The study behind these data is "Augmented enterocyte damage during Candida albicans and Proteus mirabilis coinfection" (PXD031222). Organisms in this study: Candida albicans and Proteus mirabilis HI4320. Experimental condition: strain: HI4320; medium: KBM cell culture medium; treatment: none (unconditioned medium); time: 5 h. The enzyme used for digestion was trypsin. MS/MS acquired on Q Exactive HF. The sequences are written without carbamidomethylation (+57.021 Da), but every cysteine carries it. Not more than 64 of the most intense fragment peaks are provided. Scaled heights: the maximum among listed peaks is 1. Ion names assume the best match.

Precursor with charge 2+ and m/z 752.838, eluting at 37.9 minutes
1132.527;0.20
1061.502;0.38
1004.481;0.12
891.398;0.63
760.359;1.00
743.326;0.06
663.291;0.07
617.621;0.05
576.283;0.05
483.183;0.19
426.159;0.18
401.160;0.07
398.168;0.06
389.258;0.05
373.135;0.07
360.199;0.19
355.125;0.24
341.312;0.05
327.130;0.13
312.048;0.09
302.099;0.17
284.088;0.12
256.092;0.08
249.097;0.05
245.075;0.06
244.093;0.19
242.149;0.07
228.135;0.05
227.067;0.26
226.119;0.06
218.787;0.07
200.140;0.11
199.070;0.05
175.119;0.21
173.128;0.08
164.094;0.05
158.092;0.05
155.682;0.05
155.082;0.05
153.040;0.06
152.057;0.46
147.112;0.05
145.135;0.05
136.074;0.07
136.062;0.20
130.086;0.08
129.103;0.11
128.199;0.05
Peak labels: 175.119 -> y1 | 360.199 -> y3 | 760.359 -> y7 | 891.398 -> y8 | 1004.481 -> y9 | 1061.502 -> y10 | 245.075 -> b2 | 302.099 -> b3 | 373.135 -> b4 | 158.092 -> y1-NH3 | 743.326 -> y7-NH3 | 227.067 -> b2-H2O | 284.088 -> b3-H2O | 355.125 -> b4-H2O | 426.159 -> b5-H2O | 483.183 -> b6-H2O | 242.149 -> int(AGI) | 244.093 -> int(N[Deamidated]GA)
Shortlist:
- EN[Deamidated]GAAGIMPSSEGQR (0.95)
Modified residues: deamidation on N2 | Chemical formula: C59H97N19O25S | Theoretical neutral mass: 1503.6624 Da | Explained intensity: 61% | Cleavages seen: 9 of 14 | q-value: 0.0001 | Protein match: Peptidase T (pepT, B4EU85) | Protein positions: 20-34 | Measured neutral mass: 1503.661 Da